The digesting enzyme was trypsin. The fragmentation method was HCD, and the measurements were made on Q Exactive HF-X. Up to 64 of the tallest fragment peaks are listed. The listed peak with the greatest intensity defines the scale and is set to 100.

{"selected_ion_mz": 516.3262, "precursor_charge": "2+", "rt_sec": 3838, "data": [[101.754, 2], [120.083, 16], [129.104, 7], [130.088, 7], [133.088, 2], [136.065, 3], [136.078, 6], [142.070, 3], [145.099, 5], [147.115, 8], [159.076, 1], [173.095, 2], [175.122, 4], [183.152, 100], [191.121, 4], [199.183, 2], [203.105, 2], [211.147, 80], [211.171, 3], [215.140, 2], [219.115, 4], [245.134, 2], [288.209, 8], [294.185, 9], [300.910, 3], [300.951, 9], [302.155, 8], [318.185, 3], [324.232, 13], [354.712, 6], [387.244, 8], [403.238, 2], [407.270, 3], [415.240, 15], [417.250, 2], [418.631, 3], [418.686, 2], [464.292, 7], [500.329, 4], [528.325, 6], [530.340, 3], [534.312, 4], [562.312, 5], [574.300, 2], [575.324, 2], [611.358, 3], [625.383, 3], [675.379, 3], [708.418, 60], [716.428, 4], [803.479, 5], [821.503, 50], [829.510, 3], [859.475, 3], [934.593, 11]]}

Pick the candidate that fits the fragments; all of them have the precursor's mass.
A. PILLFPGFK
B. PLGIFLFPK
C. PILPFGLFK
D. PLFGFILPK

C.

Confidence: almost certain
Annotated peaks: imm. F 120.083, y1-H2O 129.104, y1-NH3 130.088, y1 147.115, a2 183.152, b2 211.147, internal PF 245.134, y2 294.185, internal PFG 302.155, internal FGL 318.185, b3 324.232, y6(2+) 354.712, y3 407.270, internal LPFG 415.240, y4 464.292, internal PFGLF 562.312, y5 611.358, b6 625.383, y6 708.418, y7 821.503, y8 934.593